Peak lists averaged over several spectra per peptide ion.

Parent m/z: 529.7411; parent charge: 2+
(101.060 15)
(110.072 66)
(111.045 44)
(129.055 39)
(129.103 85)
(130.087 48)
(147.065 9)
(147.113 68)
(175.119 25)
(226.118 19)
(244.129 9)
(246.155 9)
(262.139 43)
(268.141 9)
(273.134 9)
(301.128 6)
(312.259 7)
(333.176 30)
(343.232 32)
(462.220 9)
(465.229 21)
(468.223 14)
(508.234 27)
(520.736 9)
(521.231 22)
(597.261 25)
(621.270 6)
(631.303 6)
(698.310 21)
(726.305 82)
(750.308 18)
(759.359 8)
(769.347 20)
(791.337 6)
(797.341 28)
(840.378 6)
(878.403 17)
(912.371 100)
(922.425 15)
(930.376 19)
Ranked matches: {"Q[Gln->pyro-Glu]RAEEEADK": "confident, 99%"}
Molecular formula: C42H67N13O19
Cleavages seen: 6 of 8
Organism: Escherichia coli
Peak assignments: y1-H2O = 129.10; y1-NH3 = 130.09; y1 = 147.11; y2-H2O = 244.13; y2 = 262.14; b2 = 268.14; y3 = 333.18; y4 = 462.22; b4 = 468.22; precursor-H2O^2 = 520.74; precursor-NH3^2 = 521.23; b5 = 597.26; a6 = 698.31; b6 = 726.31; a7 = 769.35; y7 = 791.34; b7 = 797.34; b8 = 912.37

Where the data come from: Biological source: Escherichia coli. Fragmentation = HCD.